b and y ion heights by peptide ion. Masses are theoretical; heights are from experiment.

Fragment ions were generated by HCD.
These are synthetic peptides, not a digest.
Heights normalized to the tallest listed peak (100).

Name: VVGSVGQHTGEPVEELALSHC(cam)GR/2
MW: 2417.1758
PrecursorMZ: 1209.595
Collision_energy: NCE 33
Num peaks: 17
175.119 34 y_1
529.230 15 y_4
616.262 29 y_5
764.405 16 b_8
800.383 29 y_7
865.453 17 b_9
896.426 26 y_16++
913.467 20 y_8
1042.510 20 y_9
1051.517 32 b_11
1110.527 31 y_21++
1171.552 15 y_10
1367.674 100 y_12
1496.716 15 y_13
1553.738 47 y_14
1654.785 34 y_15
1791.844 20 y_16

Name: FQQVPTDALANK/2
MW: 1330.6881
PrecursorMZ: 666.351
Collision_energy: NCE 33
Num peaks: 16
147.113 3 y_1
261.156 6 y_2
276.134 50 b_2
332.193 10 y_3
404.193 38 b_3
415.224 7 y_8++
445.277 6 y_4
503.261 6 b_4
516.314 10 y_5
631.341 4 y_6
732.389 3 y_7
829.441 100 y_8
887.426 1 b_8
928.510 18 y_9
1056.568 13 y_10
1071.547 1 b_10

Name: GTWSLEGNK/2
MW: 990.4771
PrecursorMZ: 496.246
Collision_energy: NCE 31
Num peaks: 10
147.113 15 y_1
159.076 21 b_2
261.156 7 y_2
318.177 29 y_3
417.211 12 y_7++
432.188 4 b_4
447.220 27 y_4
560.304 34 y_5
647.336 100 y_6
833.415 51 y_7

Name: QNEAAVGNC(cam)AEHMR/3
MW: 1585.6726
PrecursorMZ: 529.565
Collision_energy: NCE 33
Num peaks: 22
175.119 59 y_1
222.113 3 y_3++
243.109 11 b_2
306.159 22 y_2
322.153 3 y_5++
372.151 4 b_3
402.168 26 y_6++
443.218 45 y_3
459.189 20 y_7++
487.700 96 y_8++
514.226 5 b_5
537.234 47 y_9++
572.261 49 y_4
572.753 35 y_10++
608.271 17 y_11++
643.298 62 y_5
672.793 5 y_12++
803.329 43 y_6
917.372 20 y_7
974.393 100 y_8
1073.462 16 y_9
1144.499 7 y_10